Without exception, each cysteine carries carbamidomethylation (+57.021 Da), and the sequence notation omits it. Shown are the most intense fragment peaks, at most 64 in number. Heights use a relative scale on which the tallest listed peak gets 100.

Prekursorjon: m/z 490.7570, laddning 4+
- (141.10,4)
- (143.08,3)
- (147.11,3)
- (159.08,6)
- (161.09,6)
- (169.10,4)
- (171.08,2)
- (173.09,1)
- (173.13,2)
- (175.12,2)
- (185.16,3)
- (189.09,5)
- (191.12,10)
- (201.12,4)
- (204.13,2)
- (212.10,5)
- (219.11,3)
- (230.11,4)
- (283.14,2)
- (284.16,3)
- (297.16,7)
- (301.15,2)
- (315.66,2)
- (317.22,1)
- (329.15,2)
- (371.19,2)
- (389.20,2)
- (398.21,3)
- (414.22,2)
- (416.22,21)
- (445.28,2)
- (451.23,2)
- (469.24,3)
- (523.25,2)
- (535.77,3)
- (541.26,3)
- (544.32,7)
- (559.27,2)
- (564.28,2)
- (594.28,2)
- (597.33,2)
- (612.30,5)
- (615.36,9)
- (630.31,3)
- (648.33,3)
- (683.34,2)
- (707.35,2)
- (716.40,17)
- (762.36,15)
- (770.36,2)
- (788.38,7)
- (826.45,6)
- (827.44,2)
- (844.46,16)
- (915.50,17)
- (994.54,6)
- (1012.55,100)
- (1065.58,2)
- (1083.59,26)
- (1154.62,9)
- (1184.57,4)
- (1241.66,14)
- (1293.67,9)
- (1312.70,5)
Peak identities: 175.12 -> y_1+ | 416.22 -> y_4+ | 544.32 -> y_5+ | 615.36 -> y_6+ | 716.40 -> y_7+ | 844.46 -> y_8+ | 915.50 -> y_9+ | 1012.55 -> y_10+ | 1083.59 -> y_11+ | 1154.62 -> y_12+ | 1241.66 -> y_13+ | 1312.70 -> y_14+ | 189.09 -> b_2+ | 389.20 -> b_4+ | 648.33 -> b_7+ | 826.45 -> y_8-H2O+ | 827.44 -> y_8-NH3+ | 414.22 -> y_8-NH3++ | 994.54 -> y_10-H2O+ | 1065.58 -> y_11-H2O+ | 171.08 -> b_2-H2O+ | 284.16 -> b_3-H2O+ | 371.19 -> b_4-H2O+ | 559.27 -> b_6-H2O+ | 630.31 -> b_7-H2O+ | 788.38 -> b_9-H2O+ | 161.09 -> a_2+ | 141.10 -> AP-CO internal | 143.08 -> AA internal | 159.08 -> AS internal | 169.10 -> AP internal | 173.09 -> TA internal | 173.13 -> SL-CO internal | 201.12 -> SL internal | 212.10 -> QT-H2O internal | 230.11 -> QT internal | 283.14 -> AQT-H2O internal | 297.16 -> PAQ internal | 301.15 -> AQT internal | 469.24 -> PAQTA internal | 597.33 -> PAQTAK internal
Proposed peptide: TSLSSTAASAAPAQTAKPGSR (confidence 99%)
Modifications: none
Monoisotopic mass: 1959.0021 Da
Precursor mass error: -1.6 ppm
Bonds covered: 14 of 20
Protein match: CN hydrolase domain-containing protein (SMACR_04139, A0A8S8ZP07)
Protein's organism: Sordaria macrospora
Residues the ladder does not order: T1-S2, L3-S4, S5-A7, P18-S20

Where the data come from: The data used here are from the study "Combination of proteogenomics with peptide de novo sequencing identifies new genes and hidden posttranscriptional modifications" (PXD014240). Derived from Sordaria macrospora. Sample conditions: strain: R19027 (wild type); genotype: wild type; genome: PRJNA391581; material: mycelium; time: 7 days; medium: BMM liquid medium; method: trypsin digestion, pH 8. The proteins had been digested by trypsin.